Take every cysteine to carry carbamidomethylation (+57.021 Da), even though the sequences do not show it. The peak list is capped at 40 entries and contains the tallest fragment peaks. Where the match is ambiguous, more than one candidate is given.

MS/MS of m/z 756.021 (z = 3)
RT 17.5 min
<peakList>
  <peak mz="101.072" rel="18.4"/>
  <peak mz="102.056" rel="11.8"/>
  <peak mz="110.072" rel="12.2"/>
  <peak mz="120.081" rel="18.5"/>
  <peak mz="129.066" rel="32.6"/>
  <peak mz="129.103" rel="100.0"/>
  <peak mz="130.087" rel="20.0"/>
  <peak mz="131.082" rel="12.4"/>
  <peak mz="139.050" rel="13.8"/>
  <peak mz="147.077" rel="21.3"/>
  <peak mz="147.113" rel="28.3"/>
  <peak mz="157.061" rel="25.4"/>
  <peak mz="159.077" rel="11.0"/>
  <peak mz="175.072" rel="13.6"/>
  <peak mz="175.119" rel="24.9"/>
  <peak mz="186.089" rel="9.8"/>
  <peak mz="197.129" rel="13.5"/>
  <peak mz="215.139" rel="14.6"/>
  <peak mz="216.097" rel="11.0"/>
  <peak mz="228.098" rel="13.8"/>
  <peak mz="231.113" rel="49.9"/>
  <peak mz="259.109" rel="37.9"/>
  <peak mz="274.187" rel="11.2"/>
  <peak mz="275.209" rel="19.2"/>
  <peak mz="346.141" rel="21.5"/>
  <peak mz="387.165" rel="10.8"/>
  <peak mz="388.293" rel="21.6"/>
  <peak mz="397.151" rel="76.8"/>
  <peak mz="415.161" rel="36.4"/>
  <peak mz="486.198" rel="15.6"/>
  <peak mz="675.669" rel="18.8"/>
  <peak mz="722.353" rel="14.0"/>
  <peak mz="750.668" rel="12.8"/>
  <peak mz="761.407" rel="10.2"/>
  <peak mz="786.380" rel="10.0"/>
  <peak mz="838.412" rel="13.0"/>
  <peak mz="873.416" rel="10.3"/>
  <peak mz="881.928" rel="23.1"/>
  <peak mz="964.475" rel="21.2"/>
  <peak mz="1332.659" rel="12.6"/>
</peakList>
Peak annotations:
101.072,immonium Q
102.056,immonium E
120.081,immonium F
129.103,y1-H2O
130.087,y1-NH3
131.082,int. SA-CO
147.077,int. SS-CO
147.113,y1
157.061,int. SS-H2O
159.077,int. SA
175.072,int. SS
186.089,int. QG
216.097,int. SQ
231.113,a2
259.109,b2
275.209,y2
346.141,b3
388.293,y3
415.161,b4-H2O
486.198,b5-H2O
722.353,y12-NH3 2+
761.407,y6
786.380,y13-NH3 2+
838.412,y14 2+
873.416,y15-NH3 2+
881.928,y15 2+
1332.659,y11
Match: [-17.0265]-QFSSASSQQGQEEKEEDLKK (fairly high)
Mods: cyclisation to pyroglutamate on the N-terminus; Backbone bonds with an ion: 9 of 19; Protein: Translation initiation factor eIF2B subunit gamma (EIF2B3, Q9NR50); Protein positions: 236-255; Organism: Homo sapiens; Observed mass: 2265.041 Da; Residues the ladder does not order: Q1-F2, S4-A5, S7-Q9, G10-K14, E15-D17

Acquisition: Origin (species): Homo sapiens. Conditions of this sample: material: fibroblast cells; treatment: interleukin 1-beta; extract: nuclear protein fraction; method: data-dependent LC-MS/MS, Q Exactive, label-free. The protein sample was treated with trypsin for digestion. The peptide ions were fragmented by HCD.